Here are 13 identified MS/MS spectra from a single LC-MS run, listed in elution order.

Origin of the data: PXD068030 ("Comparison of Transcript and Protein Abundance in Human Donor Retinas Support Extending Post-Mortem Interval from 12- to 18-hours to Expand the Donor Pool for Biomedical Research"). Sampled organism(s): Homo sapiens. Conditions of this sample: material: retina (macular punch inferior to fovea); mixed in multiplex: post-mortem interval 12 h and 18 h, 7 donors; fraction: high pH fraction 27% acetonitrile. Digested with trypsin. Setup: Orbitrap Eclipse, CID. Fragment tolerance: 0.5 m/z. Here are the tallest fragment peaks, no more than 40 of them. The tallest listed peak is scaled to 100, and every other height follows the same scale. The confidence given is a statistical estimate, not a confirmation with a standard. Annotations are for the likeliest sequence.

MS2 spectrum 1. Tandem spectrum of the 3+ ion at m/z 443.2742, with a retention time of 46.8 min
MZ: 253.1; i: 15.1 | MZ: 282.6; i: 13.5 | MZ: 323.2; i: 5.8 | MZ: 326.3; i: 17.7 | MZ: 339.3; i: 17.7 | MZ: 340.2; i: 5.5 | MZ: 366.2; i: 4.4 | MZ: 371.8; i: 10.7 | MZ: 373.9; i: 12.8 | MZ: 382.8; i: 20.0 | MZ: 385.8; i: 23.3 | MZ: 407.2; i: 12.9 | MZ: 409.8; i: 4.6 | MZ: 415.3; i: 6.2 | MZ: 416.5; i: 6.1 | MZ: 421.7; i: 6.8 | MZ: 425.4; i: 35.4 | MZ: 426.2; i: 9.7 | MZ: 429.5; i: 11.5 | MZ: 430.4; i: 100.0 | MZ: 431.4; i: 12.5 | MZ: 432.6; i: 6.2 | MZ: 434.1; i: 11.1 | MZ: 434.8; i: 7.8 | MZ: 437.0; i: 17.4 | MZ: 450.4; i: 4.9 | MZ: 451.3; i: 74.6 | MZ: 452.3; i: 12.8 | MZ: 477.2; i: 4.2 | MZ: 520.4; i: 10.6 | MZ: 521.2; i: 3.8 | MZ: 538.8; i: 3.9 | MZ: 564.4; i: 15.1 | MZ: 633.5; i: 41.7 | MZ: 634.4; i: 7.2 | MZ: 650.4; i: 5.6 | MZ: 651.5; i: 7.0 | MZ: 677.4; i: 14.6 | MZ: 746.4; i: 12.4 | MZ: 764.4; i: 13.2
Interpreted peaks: b(6)-H2O++ 430.4, y(1) 451.3, y(3)-H2O 633.5, b(5)++ or y(4)++ 382.8, b(4)++ 339.3, y(3)++ 326.3, y(2) 564.4, b(4) 677.4, y(2)++ or b(3)++ 282.6, b(5) 764.4, b(5)-H2O++ or y(4)-H2O++ 373.9, y(1) isotope 452.3, y(3) 651.5, b(2) 477.2
Top hit: (tmtpro)-GDSLSLK(tmtpro) 0.90 or (tmtpro)-GSDSLIK(tmtpro) 0.10
The evidence is split between these peptides.
PTMs: a TMTpro tag on the N-terminus and a TMTpro tag on K7
Elemental formula: C46[13C]14H104N10[15N]4O18
Monoisotopic mass: 1326.8004 Da
Error: +0.3 ppm
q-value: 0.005
Source protein: Double-stranded RNA-specific adenosine deaminase (ADAR, P55265)

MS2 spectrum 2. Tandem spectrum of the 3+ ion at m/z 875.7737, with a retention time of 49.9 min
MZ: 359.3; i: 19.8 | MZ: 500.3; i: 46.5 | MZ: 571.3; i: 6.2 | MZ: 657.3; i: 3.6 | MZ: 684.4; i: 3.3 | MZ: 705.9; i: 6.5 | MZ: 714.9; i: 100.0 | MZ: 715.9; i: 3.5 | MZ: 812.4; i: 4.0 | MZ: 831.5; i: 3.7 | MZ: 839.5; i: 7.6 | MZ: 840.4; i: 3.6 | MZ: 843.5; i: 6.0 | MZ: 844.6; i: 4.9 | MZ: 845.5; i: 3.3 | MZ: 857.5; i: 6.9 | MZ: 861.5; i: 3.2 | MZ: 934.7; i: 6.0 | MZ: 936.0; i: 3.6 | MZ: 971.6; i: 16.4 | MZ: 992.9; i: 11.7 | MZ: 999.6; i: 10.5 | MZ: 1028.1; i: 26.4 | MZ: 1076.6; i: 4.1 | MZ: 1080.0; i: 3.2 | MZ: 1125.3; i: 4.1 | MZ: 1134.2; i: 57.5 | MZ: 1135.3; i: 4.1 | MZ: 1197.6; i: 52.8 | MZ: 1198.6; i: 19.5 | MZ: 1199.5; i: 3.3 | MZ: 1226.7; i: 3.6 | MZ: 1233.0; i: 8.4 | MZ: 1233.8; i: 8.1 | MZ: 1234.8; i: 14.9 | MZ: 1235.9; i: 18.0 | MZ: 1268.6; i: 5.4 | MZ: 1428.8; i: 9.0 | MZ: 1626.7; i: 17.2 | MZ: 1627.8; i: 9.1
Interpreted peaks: b(7)++ 714.9, b(15)++ 1134.2, y(11) 1197.6, b(3)++ 500.3, b(13)++ 1028.1, y(3) 359.3, y(11) isotope 1198.6, y(15) 1626.7, a(3) or b(12)++ 971.6, b(3) 999.6, y(15) isotope 1627.8, b(7) 1428.8, y(5) 571.3, b(9)++ 843.5, b(15)-H2O++ 1125.3, b(14)++ 1076.6, y(8) 812.4, y(6) 684.4
Top hit: (tmtpro)-K(tmtpro)FDGPC(cam)DPC(cam)QGALPDPSR 0.99
PTMs: a TMTpro tag on the N-terminus, a TMTpro tag on K1, carbamidomethylation on C6 and carbamidomethylation on C9
Elemental formula: C100[13C]14H179N27[15N]4O35S2
Monoisotopic mass: 2624.2972 Da
Error: +0.8 ppm
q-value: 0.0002
Source protein: Agrin (AGRN, O00468)

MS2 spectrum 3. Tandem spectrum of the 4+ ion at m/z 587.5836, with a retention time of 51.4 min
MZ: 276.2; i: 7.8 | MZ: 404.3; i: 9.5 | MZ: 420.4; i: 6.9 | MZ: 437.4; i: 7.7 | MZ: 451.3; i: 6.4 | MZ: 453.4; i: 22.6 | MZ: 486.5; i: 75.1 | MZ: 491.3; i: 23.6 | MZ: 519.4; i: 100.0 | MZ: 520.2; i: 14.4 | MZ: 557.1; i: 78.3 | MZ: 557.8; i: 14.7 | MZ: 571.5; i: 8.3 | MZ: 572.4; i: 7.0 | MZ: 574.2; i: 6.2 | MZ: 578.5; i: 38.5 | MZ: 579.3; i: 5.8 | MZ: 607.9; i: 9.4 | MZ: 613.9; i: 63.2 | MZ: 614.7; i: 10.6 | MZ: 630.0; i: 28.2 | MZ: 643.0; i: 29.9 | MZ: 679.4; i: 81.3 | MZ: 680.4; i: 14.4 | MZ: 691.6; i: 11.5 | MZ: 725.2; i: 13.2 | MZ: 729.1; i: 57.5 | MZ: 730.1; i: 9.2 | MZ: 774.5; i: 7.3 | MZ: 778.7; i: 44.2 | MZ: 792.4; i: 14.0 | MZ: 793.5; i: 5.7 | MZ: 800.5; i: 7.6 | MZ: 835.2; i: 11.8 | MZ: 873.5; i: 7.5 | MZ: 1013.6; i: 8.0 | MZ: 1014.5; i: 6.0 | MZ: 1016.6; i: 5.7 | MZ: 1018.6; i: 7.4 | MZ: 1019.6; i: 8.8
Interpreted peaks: y(6) 679.4, b(8)++ 729.1, b(9)++ 778.7, b(6)++ 630.0, y(4) 491.3, y(6) isotope 680.4, y(7) 792.4, b(10)++ 835.2, y(3) 404.3, y(2) 276.2, y(8)-H2O++ 437.4, y(8)-H2O 873.5, y(7)-H2O 774.5, y(7) isotope 793.5
Top hit: (tmtpro)-YGADK(tmtpro)DVVVLTSSQTR 0.99
PTMs: a TMTpro tag on the N-terminus and a TMTpro tag on K5
Elemental formula: C90[13C]14H173N23[15N]4O33
Monoisotopic mass: 2346.3040 Da
Error: +0.5 ppm
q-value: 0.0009
Source protein: Retinol-binding protein 3 (RBP3, P10745)

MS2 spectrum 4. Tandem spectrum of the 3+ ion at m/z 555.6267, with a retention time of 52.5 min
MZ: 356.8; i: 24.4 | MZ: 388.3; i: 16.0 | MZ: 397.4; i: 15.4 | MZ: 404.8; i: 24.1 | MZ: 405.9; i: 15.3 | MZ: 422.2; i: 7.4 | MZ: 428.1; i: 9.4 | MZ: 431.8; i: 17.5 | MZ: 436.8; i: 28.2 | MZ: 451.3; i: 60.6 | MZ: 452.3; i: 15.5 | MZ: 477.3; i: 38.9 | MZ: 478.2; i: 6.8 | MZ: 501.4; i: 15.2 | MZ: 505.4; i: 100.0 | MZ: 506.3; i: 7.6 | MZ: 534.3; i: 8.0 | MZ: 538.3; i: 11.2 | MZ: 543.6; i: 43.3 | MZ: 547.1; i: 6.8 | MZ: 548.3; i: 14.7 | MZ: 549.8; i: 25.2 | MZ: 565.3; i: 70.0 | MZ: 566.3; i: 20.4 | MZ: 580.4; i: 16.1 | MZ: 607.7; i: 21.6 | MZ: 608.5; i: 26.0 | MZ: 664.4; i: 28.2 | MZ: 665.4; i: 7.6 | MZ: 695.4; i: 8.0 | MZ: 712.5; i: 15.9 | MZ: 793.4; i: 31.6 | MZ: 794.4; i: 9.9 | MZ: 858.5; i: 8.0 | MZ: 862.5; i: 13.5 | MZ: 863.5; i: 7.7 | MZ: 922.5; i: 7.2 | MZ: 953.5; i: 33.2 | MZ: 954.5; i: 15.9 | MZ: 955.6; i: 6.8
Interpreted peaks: b(2) or y(2) 565.3, y(1) 451.3, b(5)++ 477.3, b(5) 953.5, b(4) 793.4, b(3) 664.4, y(4)++ 436.8, p-H2O+++ 549.8, y(3)++ 356.8, b(4)-H2O++ 388.3, y(3) 712.5, b(5) isotope 954.5, y(1) isotope 452.3, b(4)++ 397.4, y(5)++ 501.4, y(2)-NH3 or b(2)-NH3 548.3, b(4) isotope 794.4, y(3)-NH3 695.4, b(3) isotope 665.4
Top hit: (tmtpro)-EMVEC(cam)FNK(tmtpro) 0.99
PTMs: a TMTpro tag on the N-terminus, carbamidomethylation on C5 and a TMTpro tag on K8
Elemental formula: C60[13C]14H119N13[15N]4O21S2
Monoisotopic mass: 1663.8559 Da
Error: +1.4 ppm
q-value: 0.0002
Source protein: Delta(3,5)-Delta(2,4)-dienoyl-CoA isomerase, mitochondrial (ECH1, Q13011)

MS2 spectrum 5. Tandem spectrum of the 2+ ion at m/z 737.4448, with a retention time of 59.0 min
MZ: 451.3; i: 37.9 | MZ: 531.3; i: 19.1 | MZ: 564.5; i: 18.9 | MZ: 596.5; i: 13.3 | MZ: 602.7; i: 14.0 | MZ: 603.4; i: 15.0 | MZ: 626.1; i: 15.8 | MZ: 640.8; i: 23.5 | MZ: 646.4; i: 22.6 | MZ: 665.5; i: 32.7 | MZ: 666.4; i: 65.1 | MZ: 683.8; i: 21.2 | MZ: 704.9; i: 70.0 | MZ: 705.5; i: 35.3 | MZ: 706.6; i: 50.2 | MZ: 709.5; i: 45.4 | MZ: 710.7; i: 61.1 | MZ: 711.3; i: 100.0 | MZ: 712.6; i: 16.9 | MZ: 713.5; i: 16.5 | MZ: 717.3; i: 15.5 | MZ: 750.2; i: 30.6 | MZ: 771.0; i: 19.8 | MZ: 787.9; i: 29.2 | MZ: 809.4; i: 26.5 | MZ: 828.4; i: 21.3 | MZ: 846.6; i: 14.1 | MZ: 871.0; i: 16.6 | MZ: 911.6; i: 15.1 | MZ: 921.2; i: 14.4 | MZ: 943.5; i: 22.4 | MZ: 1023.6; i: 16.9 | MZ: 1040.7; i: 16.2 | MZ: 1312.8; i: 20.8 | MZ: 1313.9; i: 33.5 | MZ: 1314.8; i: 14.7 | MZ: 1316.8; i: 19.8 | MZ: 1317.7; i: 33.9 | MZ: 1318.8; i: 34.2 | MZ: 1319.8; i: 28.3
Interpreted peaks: y(1) 451.3, y(3) 665.5, b(4) 809.4, y(2) 564.5, b(6) 1023.6, y(6) 1040.7, y(5) 911.6
Top hit: (tmtpro)-EEFVTLK(tmtpro) 0.90
PTMs: a TMTpro tag on the N-terminus and a TMTpro tag on K7
Elemental formula: C56[13C]14H114N10[15N]4O19
Monoisotopic mass: 1472.8736 Da
Error: +1.0 ppm
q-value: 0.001

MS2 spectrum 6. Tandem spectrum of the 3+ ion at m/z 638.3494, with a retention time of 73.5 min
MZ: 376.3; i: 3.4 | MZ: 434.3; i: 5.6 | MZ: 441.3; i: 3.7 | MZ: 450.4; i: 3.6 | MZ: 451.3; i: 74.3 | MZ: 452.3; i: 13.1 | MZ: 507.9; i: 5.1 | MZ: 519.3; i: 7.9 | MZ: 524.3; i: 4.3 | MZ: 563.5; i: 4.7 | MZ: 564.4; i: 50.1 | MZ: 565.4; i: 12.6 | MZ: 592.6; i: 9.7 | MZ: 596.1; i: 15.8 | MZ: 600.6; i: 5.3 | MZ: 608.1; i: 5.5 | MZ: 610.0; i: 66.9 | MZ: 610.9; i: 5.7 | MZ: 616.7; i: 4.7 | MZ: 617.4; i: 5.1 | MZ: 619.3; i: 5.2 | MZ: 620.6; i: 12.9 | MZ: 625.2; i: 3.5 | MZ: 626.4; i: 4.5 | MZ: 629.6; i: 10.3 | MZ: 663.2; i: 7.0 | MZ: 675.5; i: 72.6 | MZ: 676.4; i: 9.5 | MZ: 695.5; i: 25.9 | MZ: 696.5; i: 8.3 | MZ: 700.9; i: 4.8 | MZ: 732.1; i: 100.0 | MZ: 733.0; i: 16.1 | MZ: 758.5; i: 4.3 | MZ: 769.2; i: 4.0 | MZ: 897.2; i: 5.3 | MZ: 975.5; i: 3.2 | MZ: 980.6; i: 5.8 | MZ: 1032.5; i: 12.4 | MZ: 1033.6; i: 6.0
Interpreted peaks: b(10)++ 732.1, y(1) 451.3, b(9)++ 675.5, b(8)++ 610.0, y(2) 564.4, y(3) 695.5, y(1) isotope 452.3, y(2) isotope 565.4, b(7) 1032.5, y(3) isotope 696.5, b(7) isotope 1033.6, b(7)-H2O++ 507.9, y(4)++ 441.3, b(6) 975.5
Top hit: (tmtpro)-EPLDESGWMIK(tmtpro) 0.99
PTMs: a TMTpro tag on the N-terminus and a TMTpro tag on K11
Elemental formula: C74[13C]14H139N15[15N]4O25S
Monoisotopic mass: 1912.0261 Da
Error: +0.1 ppm
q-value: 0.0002
Source protein: Rod cGMP-specific 3',5'-cyclic phosphodiesterase subunit alpha (PDE6A, P16499)

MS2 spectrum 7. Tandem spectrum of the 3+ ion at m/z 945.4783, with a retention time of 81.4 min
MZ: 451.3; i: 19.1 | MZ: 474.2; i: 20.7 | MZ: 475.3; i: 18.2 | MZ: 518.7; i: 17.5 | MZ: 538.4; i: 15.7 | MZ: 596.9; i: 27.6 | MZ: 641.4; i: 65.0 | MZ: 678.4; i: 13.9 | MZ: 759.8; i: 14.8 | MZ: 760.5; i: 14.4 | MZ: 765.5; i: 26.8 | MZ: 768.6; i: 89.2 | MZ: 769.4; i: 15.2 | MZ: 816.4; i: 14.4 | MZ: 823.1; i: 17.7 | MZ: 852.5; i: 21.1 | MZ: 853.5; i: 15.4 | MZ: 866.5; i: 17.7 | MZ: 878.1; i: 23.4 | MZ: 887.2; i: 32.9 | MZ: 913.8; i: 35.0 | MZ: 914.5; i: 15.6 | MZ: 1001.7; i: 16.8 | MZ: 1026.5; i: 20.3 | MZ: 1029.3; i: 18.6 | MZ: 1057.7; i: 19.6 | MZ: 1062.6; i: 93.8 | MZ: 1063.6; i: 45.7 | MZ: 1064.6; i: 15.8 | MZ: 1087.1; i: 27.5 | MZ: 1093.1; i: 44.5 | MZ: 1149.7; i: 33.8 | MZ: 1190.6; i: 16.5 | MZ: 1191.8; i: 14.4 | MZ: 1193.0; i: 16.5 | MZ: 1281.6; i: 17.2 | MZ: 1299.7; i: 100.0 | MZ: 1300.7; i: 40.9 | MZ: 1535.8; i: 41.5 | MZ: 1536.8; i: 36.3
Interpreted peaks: b(10) 1299.7, y(9) 1062.6, y(13)++ 768.6, y(9) isotope 1063.6, y(13) 1535.8, b(10) isotope 1300.7, y(13) isotope 1536.8, b(14)++ 887.2, y(6) or b(4) 765.5, b(14)-H2O++ 878.1, y(7) 852.5, b(13)++ 823.1, b(5) 866.5, b(10)-H2O 1281.6, y(10) 1190.6, y(5) 678.4
Top hit: (tmtpro)-MSEITTSSSAPFTQPLSSNEIFR 0.90
PTMs: a TMTpro tag on the N-terminus
Elemental formula: C117[13C]7H197N29[15N]2O42S
Monoisotopic mass: 2833.4129 Da
Error: +0.1 ppm
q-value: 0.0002
Source protein: DNA-directed RNA polymerase III subunit RPC3 (POLR3C, Q9BUI4)

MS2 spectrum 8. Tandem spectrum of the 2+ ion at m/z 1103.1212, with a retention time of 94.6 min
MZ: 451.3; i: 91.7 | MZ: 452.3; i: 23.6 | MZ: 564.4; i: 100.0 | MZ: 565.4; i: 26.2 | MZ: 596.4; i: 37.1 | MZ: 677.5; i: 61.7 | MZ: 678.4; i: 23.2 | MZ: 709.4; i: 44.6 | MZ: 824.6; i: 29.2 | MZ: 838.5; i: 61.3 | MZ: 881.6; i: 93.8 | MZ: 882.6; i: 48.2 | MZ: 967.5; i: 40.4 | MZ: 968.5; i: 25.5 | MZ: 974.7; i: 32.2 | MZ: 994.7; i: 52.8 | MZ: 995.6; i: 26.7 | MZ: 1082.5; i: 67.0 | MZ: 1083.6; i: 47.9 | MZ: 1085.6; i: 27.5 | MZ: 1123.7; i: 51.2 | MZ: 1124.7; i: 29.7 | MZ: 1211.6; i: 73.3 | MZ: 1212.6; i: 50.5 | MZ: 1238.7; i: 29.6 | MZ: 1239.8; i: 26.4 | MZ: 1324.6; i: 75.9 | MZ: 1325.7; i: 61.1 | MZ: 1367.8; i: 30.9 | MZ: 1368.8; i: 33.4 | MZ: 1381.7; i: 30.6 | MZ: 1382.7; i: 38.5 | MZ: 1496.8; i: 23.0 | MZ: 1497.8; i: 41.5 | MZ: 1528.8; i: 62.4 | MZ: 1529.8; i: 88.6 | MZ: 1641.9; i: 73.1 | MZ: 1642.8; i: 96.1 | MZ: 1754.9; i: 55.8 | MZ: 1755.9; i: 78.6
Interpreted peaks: y(2) 564.4, y(5) 881.6, y(1) 451.3, b(9) 1324.6, b(8) 1211.6, b(12) 1641.9, b(7) 1082.5, b(11) 1528.8, y(3) 677.5, b(5) 838.5, b(9) isotope 1325.7, b(13) 1754.9, y(6) 994.7, y(7) 1123.7, b(8) isotope 1212.6, y(5) isotope 882.6, b(7) isotope 1083.6, b(4) 709.4, b(6) 967.5, b(3) 596.4, y(9) 1367.8, b(10) 1381.7, y(7) isotope 1124.7, y(8) 1238.7, y(4) 824.6, y(6) isotope 995.6, y(8) isotope 1239.8, y(2) isotope 565.4, b(6) isotope 968.5, y(1) isotope 452.3, y(3) isotope 678.4, y(10) 1496.8
Top hit: (tmtpro)-SGFIEEDELGFILK(tmtpro) 0.99
PTMs: a TMTpro tag on the N-terminus and a TMTpro tag on K14
Elemental formula: C90[13C]14H163N17[15N]4O30
Monoisotopic mass: 2204.2226 Da
Error: +2.4 ppm
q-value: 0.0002
Source protein: Parvalbumin alpha (PVALB, P20472)

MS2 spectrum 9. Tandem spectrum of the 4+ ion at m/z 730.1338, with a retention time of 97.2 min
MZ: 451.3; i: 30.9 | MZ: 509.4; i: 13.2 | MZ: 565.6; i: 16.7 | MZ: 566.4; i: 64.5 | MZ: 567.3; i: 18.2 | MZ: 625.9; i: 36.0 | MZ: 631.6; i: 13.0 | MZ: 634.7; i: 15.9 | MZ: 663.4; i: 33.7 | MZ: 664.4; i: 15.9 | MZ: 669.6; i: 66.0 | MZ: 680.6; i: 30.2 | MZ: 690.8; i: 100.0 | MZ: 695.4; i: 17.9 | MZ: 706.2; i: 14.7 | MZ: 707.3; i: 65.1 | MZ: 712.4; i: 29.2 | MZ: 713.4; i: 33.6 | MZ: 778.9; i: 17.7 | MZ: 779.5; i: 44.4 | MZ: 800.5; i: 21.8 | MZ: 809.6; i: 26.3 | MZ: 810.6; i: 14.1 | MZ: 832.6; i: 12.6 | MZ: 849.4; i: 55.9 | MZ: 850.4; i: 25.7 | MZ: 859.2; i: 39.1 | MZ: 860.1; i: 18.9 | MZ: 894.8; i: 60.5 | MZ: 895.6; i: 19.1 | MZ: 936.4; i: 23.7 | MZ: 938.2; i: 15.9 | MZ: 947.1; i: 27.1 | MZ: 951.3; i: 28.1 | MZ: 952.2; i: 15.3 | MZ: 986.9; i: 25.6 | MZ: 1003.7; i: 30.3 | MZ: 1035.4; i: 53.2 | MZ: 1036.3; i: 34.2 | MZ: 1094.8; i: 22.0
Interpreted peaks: y(19)+++ 690.8, y(16)++ 894.8, b(4) 849.4, y(19)++ 1035.4, y(15)++ 859.2, b(3) 663.4, y(17)++ 951.3, y(14)++ 809.6, b(4) isotope 850.4, y(18)++ 986.9, b(12)++ or y(14)-H2O++ 800.5, y(12)++ 695.4, y(17)+++ 634.7, b(3) isotope 664.4, b(6)++ 509.4
Top hit: (tmtpro)-DQDWPALAVDLAHHLQVSEDVVR 0.90
PTMs: a TMTpro tag on the N-terminus
Elemental formula: C123[13C]7H202N34[15N]2O40
Monoisotopic mass: 2916.5055 Da
Error: +0.2 ppm
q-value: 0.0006
Source protein: Rab3 GTPase-activating protein non-catalytic subunit (RAB3GAP2, Q9H2M9)

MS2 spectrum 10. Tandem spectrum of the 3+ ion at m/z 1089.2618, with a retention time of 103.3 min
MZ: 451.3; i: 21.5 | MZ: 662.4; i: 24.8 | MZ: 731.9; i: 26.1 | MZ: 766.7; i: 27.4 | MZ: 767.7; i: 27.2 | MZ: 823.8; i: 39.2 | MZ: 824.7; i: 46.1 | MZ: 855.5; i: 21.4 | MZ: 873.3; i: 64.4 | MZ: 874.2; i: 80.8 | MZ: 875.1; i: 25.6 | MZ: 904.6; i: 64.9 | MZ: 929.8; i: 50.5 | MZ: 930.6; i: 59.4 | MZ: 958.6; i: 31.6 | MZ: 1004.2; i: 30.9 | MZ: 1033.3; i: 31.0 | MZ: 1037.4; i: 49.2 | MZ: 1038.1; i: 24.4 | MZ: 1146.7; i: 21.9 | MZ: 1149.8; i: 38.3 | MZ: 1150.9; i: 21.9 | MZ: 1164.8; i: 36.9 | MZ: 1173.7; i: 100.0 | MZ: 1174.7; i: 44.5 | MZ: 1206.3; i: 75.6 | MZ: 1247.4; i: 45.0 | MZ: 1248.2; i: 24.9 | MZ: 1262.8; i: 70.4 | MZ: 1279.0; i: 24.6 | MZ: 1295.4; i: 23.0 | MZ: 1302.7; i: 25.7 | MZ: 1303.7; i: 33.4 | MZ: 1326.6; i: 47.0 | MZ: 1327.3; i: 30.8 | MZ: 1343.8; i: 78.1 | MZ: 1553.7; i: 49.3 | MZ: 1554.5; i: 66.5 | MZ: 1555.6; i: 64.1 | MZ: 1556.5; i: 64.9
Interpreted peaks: b(15)++ 1206.3, b(16)++ 1262.8, b(17)++ 1326.6, b(14)++ 1149.8, y(16)++ 1302.7, b(3) 662.4, y(1) 451.3, y(4) 855.5
Top hit: (tmtpro)-LEDLVQESMEEK(tmtpro)EELLQYK(tmtpro) 0.90
PTMs: a TMTpro tag on the N-terminus, a TMTpro tag on K12 and a TMTpro tag on K19
Elemental formula: C126[13C]21H240N26[15N]6O47S
Monoisotopic mass: 3264.7621 Da
Error: +0.5 ppm
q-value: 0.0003
Source protein: Dystonin (DST, Q03001)

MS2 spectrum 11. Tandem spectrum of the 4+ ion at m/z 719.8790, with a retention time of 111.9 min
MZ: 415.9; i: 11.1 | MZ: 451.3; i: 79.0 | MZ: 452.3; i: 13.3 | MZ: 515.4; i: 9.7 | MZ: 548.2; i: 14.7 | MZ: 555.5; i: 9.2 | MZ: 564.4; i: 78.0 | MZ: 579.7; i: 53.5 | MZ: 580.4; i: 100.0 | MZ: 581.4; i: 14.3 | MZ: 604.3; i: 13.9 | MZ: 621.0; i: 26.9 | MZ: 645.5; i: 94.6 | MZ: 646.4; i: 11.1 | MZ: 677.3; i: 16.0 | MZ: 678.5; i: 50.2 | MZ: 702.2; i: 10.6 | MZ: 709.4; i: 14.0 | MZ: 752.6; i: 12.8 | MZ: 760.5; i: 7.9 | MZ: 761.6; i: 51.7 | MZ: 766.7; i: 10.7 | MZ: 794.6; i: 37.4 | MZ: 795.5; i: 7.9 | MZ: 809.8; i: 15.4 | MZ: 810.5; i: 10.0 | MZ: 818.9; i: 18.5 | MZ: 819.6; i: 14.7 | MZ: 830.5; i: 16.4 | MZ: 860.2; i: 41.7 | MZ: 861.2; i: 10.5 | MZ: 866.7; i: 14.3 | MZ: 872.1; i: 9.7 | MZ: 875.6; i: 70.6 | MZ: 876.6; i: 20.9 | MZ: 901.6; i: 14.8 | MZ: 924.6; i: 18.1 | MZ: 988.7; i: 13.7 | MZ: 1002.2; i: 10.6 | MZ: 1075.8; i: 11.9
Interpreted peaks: y(2) 580.4, y(1) 451.3, y(7)++ 564.4, b(13)++ 875.6, b(11)++ 761.6, y(9)++ 678.5, y(12)++ 860.2, y(11)++ 794.6, y(8)++ 621.0, b(12)++ 818.9, y(13)++ 924.6, b(5) 830.5, b(6) 901.6, b(13)-H2O++ 866.7, y(2) isotope 581.4, y(3) 709.4, b(3) 604.3, y(14)++ 988.7, y(1) isotope 452.3, b(11)-H2O++ 752.6, b(17)-H2O++ 1075.8, b(16)-H2O++ 1002.2
Top hit: (tmtpro)-AVEILAQEMMTDLPSSFEEK(tmtpro) 0.99
PTMs: a TMTpro tag on the N-terminus and a TMTpro tag on K20
Elemental formula: C114[13C]14H208N24[15N]4O41S2
Monoisotopic mass: 2875.4844 Da
Error: +0.9 ppm
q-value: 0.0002
Source protein: Sterol carrier protein 2 (SCP2, P22307)

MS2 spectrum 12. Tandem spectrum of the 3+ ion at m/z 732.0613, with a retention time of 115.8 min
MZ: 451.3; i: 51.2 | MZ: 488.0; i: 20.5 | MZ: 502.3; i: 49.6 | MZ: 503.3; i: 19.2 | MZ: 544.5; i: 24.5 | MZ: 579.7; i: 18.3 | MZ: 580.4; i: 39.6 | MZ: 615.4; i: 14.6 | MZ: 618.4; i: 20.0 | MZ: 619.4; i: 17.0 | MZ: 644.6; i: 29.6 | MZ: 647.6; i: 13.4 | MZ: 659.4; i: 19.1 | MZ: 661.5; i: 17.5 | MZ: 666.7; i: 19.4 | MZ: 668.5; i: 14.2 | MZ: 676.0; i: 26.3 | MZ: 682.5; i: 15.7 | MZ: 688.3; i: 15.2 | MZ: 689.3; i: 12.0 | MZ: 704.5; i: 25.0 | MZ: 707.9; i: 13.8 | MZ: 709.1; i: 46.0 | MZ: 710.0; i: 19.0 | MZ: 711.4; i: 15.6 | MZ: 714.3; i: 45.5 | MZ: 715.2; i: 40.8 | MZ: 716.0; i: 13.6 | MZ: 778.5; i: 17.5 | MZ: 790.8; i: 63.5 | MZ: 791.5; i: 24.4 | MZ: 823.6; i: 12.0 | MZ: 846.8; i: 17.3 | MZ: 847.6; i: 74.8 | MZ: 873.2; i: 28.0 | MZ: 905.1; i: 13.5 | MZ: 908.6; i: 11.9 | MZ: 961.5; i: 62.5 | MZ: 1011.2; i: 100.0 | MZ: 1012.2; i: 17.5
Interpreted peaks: b(11)++ 790.8, y(4) 502.3, b(10)++ 709.1, b(9)++ 644.6, y(4) isotope 503.3, b(4) 659.4, b(8)++ 579.7, y(6) 778.5, y(5) 615.4
Top hit: (tmtpro)-SPAVWELAEEYLDIVR 0.90
PTMs: a TMTpro tag on the N-terminus
Elemental formula: C95[13C]7H157N21[15N]2O30
Monoisotopic mass: 2193.1642 Da
Error: -1.0 ppm
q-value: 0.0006
Source protein: tRNA-dihydrouridine(16/17) synthase [NAD(P)(+)]-like (DUS1L, Q6P1R4)

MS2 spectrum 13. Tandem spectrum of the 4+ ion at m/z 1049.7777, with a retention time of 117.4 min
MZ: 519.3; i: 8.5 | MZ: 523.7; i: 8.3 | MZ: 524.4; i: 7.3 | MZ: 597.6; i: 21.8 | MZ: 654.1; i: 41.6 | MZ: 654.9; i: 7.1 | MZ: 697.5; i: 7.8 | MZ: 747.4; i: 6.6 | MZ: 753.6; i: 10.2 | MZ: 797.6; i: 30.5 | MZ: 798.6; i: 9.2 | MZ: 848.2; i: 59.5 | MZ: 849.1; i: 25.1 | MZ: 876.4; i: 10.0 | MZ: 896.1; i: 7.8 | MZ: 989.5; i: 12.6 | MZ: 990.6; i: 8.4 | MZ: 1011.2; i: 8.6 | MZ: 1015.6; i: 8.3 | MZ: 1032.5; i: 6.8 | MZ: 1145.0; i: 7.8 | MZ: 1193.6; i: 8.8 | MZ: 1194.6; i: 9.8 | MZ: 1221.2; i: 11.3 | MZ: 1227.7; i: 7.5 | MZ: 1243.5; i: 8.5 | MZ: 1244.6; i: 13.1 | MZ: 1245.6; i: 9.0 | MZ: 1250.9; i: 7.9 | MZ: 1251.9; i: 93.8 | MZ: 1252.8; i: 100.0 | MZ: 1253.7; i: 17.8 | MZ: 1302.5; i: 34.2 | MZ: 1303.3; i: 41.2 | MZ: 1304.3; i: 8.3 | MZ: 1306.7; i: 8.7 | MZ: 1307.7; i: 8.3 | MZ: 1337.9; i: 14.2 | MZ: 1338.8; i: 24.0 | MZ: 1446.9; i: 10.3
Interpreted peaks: y(23)++ 1251.9, b(13)++ 848.2, b(9)++ 654.1, y(24)++ 1302.5, b(12)++ 797.6, b(8)++ 597.6, y(25)++ 1337.9, b(6) 989.5, b(5) 876.4, b(8) 1193.6, b(9) 1306.7, y(4) or b(2) 519.3, b(6) isotope 990.6, b(9) isotope 1307.7, b(10)++ 697.5, y(6) 747.4
Top hit: (tmtpro)-VDDEILGFISEATPLGGIQAASTESC(cam)NQQLDLALC(cam)R 0.90
PTMs: a TMTpro tag on the N-terminus, carbamidomethylation on C26 and carbamidomethylation on C35
Elemental formula: C172[13C]7H292N46[15N]2O63S2
Monoisotopic mass: 4195.0738 Da
Error: +1.9 ppm
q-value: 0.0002
Source protein: Lamina-associated polypeptide 2, isoform alpha (TMPO, P42166)